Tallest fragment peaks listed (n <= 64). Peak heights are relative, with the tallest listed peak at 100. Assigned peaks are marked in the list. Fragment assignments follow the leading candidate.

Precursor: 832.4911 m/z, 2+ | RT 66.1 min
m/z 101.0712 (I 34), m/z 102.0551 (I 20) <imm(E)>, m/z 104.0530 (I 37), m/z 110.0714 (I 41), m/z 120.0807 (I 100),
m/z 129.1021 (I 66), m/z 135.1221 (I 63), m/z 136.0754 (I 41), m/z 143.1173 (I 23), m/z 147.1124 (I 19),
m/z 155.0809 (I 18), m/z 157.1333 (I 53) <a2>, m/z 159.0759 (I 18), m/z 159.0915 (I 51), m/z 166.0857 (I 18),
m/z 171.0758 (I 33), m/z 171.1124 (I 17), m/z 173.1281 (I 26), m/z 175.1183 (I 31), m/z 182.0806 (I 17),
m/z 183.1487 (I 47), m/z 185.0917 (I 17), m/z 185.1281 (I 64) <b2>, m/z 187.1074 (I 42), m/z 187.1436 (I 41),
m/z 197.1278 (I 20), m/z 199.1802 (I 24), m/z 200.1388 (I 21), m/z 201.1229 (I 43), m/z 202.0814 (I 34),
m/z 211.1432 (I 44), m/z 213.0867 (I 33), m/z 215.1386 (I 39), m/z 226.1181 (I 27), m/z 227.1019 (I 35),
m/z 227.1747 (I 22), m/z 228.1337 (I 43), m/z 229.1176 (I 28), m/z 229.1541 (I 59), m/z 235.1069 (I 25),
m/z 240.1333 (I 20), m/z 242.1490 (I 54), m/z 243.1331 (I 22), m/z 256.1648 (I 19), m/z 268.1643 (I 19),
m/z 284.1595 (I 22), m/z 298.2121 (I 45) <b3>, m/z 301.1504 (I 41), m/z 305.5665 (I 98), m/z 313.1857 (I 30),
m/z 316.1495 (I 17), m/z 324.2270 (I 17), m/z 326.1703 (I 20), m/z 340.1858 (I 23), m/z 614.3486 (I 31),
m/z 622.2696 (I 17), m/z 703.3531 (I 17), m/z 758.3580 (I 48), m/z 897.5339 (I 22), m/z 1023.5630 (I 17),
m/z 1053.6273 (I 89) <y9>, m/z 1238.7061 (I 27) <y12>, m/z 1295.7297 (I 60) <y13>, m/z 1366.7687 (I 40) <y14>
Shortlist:
1. ALIAGGGAPEIELALRL (prob. 0.85)
Chemical formula: C75H130N20O22; Calculated monoisotopic mass: 1662.9669 Da; Mass error: +0.5 ppm; Bonds covered: 5 of 16; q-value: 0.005; Taxon: Mus musculus; Measured neutral mass: 1662.968 Da; Peptide ends: one end was not made by the enzyme; Order taken from the database: A1-L2, G6-A8, P9-L17

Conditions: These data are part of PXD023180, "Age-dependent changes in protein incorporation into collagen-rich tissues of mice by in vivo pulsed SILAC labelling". The sample was prepared from Mus musculus. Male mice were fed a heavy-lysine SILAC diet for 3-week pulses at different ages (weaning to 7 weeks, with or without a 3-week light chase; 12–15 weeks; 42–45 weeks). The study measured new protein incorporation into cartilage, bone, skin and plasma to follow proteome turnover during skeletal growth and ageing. Bone/cartilage: DTT/IAA, 4 M GuHCl, trypsin; plasma and cryomilled skin: urea/SDS extraction, methanol/chloroform precipitation, trypsin; C18 SPE. Nano-LC (50 cm EASY-Spray, 60 min gradient) on Orbitrap Fusion Lumos or Q Exactive HF. Conditions of this sample: treatment: pulsed SILAC heavy lysine diet. Enzyme used for proteolysis: trypsin. The peptide ions were fragmented by HCD.